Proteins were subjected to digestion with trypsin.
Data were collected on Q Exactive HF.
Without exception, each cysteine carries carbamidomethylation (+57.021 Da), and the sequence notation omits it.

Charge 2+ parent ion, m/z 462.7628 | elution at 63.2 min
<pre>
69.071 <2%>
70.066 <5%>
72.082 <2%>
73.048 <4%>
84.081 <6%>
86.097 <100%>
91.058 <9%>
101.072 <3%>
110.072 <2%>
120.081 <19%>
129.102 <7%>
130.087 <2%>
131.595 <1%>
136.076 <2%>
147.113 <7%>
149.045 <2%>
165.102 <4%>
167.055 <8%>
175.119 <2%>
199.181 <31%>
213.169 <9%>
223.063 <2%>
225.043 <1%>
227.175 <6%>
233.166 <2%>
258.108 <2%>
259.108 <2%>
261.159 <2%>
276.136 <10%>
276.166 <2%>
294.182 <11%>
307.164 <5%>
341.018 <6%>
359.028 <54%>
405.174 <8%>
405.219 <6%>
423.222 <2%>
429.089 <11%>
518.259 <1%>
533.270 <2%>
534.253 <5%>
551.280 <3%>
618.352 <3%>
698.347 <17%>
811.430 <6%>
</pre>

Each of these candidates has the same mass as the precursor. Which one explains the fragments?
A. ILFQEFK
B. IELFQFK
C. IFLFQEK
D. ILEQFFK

A
The b and y ions that match come to 7 for A, 3 for B, 4 for C and 5 for D.

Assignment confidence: 0.99
Peak identities:
imm(K-NH3): 84.081
imm(L/I): 86.097
imm(Q): 101.072
imm(F): 120.081
y1-H2O: 129.102
y1-NH3: 130.087
y1: 147.113
a2: 199.181
b2: 227.175
int. LF-CO: 233.166
int. QE: 258.108
int. LF: 261.159
int. FQ: 276.136
y2: 294.182
int. FQE: 405.174
y3: 423.222
int. LFQE: 518.259
y4-H2O: 533.270
y4-NH3: 534.253
y4: 551.280
y5: 698.347
y6: 811.430